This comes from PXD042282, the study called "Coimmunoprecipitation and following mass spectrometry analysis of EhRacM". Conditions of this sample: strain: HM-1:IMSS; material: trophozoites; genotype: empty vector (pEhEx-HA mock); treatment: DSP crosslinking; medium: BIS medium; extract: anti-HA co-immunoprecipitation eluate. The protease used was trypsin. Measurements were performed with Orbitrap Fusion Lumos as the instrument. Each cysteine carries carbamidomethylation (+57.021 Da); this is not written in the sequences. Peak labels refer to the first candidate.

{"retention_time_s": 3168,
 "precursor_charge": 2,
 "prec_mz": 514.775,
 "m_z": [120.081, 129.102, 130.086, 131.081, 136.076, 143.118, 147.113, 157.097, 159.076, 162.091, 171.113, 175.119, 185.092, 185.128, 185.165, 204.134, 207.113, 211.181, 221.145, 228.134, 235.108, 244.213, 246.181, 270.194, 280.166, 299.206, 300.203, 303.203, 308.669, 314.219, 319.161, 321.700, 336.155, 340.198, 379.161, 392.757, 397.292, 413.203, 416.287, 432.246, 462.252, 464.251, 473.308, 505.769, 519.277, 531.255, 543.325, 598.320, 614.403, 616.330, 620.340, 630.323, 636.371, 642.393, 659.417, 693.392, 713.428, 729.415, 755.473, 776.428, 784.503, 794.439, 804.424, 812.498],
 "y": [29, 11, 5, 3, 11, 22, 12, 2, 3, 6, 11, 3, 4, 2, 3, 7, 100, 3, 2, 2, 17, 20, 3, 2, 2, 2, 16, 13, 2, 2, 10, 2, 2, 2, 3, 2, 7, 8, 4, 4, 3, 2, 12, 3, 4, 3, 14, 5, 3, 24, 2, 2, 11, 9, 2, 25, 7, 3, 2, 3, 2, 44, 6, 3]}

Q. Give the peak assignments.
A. 147.113 [y1]; 246.181 [y2]; 303.203 [y3]; 416.287 [y4]; 473.308 [y5]; 636.371 [y6]; 693.392 [y7]; 794.439 [y8]; 235.108 [b2]; 336.155 [b3]; 129.102 [y1-H2O]; 130.086 [y1-NH3]; 776.428 [y8-H2O]; 462.252 [y9-H2O++]; 207.113 [a2]; 505.769 [parent-H2O++]; 131.081 [internal TG-CO]; 143.118 [internal GI-CO]; 157.097 [internal GV]; 159.076 [internal TG]; 171.113 [internal GI]; 228.134 [internal GIG]; 379.161 [internal TGYG]; 120.081 [immonium F]; 136.076 [immonium Y]

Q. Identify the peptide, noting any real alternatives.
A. SFTGYGIGVK [near certain]

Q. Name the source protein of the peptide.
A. 1,4-alpha-glucan branching enzyme (EHI_106090, C4M384), residues 614 to 623; the same sequence is also encoded elsewhere (other genes: 1).

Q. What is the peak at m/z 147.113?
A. The ion observed at m/z 147.113 is y1. It represents the last residue (K), charge 1+.